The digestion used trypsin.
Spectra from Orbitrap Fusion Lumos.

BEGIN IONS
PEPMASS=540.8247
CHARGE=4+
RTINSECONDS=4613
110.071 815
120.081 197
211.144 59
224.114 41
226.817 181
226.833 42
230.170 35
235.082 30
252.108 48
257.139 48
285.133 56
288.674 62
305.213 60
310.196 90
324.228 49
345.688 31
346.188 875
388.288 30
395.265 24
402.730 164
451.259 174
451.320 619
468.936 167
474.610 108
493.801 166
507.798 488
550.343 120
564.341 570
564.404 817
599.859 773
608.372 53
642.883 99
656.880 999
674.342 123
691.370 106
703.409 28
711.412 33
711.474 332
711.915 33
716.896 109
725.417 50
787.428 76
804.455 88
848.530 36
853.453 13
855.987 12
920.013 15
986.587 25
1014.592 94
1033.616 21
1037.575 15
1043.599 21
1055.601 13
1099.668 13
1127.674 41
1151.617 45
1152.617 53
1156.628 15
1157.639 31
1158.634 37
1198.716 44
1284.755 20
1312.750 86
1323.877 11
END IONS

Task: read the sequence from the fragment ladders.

A precursor at m/z 540.8247 with charge 4+ means a neutral mass of 2159.270 Da.

From a start of water plus a proton (19.018), the y ions read from the C-terminal end:
y1 451.320: +432.302 = K(+304.21)
y2 564.404: +113.084 = L/I
y3 711.474: +147.070 = F
y4 848.530: +137.056 = H
y6 1033.616: +185.086 = a gap (could be A + N, or G + Q, in either order)
Last y -> MH+ (whole peptide): 1126.66 = a stretch of undetermined residues

From a start of one proton (1.007), the b ions read from the N-terminal end:
b? 691.370: +690.363 = a stretch of undetermined residues
b? 804.455: +113.085 = L/I
b? 1014.592: +210.137 = a gap (could be L/I + P, in either order)
b? 1127.674: +113.082 = L/I
b? 1198.716: +71.042 = A
b? 1312.750: +114.034 = N

These steps get as far as [690.363 Da]L[210.137 Da]LANHFLK[TMTpro], leaving the gaps open. L is written for L/I.

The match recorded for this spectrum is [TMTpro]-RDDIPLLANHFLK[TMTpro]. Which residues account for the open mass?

Gap 690.363 -> [TMTpro]-RDD (690.362)
Gap 210.137 -> PL (210.137)
The whole peptide comes to 2159.271 Da, against 2159.270 measured.

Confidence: very high, 99%
Labelled peaks:
  451.320 y1
  564.404 y2
  711.474 y3
  848.530 y4
  1033.616 y6
  288.674 b2^2
  691.370 b3
  346.188 b3^2
  804.455 b4
  402.730 b4^2
  451.259 b5^2
  1014.592 b6
  507.798 b6^2
  1127.674 b7
  564.341 b7^2
  1198.716 b8
  599.859 b8^2
  1312.750 b9
  656.880 b9^2
  725.417 b10^2
  674.342 b3-NH3
  787.428 b4-NH3
  716.896 b10-NH3^2
  1284.755 a9
  211.144 int(IP)
  224.114 int(NH-CO)
  252.108 int(NH)
  257.139 int(HF-CO)
  285.133 int(HF)
  324.228 int(IPL)
  395.265 int(PLLA)
  110.071 Imm-H
  120.081 Imm-F
  305.213 whole tag